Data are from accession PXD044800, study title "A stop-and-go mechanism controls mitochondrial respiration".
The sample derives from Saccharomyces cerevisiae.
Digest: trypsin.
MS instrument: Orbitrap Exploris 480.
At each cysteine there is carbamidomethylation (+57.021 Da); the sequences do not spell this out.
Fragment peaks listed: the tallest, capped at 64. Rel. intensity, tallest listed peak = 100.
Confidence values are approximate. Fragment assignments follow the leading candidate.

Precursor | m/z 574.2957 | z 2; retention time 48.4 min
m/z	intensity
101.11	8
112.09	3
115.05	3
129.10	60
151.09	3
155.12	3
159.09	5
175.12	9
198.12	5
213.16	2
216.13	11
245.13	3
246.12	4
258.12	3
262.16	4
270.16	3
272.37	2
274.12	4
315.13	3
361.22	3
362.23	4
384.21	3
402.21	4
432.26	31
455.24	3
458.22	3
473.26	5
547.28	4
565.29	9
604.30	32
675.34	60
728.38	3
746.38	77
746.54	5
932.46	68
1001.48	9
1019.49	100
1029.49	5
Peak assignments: 175.12 [y1 +R] | 432.26 [y4 +AVS] | 547.28 [y5 +D] | 604.30 [y6 +G] | 675.34 [y7 +A] | 746.38 [y8 +A] | 932.46 [y9 +W] | 1019.49 [y10 +S] | 216.13 [b2 +KS] | 402.21 [b3 +W] | 245.13 [y2-NH3] | 728.38 [y8-H2O] | 458.22 [y9-NH3^2+] | 1001.48 [y10-H2O] | 198.12 [b2-H2O] | 384.21 [b3-H2O] | 455.24 [b4-H2O] | 101.11 [a1] | 565.29 [precursor-H2O^2+] | 246.12 [internal SW-CO] | 258.12 [internal WA] | 274.12 [internal SW] | 315.13 [internal AAGD] | 112.09 [immonium R-NH3] | 159.09 [immonium W]
Proposed sequence: KSWAAGDAVSR
Confidence: 0.99
Runners-up: none
Molecular formula: C49H78N16O16 | Matched intensity: 82% | Bonds covered: 8 of 10 | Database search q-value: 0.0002 | Protein match: Probable 2-methylcitrate dehydratase (PDH1, Q12428) | Position in protein: 249-259 | Precursor neutral mass: 1146.577 Da | Stretches of unproven order: A8-S10